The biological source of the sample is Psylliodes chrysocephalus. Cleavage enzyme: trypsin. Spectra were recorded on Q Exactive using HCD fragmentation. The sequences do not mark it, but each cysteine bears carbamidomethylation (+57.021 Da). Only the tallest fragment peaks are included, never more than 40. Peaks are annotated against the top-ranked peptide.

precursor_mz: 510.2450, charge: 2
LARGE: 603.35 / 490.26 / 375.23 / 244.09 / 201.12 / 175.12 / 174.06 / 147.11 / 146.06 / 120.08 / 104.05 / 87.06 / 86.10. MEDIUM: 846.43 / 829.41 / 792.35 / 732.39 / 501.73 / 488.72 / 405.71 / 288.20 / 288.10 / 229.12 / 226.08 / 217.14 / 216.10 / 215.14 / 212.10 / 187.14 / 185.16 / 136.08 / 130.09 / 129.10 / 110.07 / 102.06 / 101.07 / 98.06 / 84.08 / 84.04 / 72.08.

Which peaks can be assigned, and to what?
84.04	Imm-E-H2O
86.10	Imm-L/I
87.06	Imm-N
102.06	Imm-E
104.05	Imm-M
146.06	a1
174.06	b1
175.12	y1
201.12	int(SL)
216.10	int(NE-CO)
226.08	int(NE-H2O)
229.12	int(LD)
244.09	int(NE)
288.10	b2
288.20	y2
375.23	y3
490.26	y4
501.73	precursor-NH3 2+
603.35	y5
732.39	y6
829.41	y7-NH3
846.43	y7

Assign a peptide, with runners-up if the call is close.
#1 (ac)-MNELDSLR | 0.99

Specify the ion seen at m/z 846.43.
The peak at m/z 846.43 comes from y7, that is, the last 7 residues (NELDSLR), charge 1+.

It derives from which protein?
Uncharacterized protein (PSYICH_LOCUS3173, A0A9P0G8V8), residues 1 to 8.

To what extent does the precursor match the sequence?
Since the calculated m/z is 510.2449, the error works out to +0.1 ppm.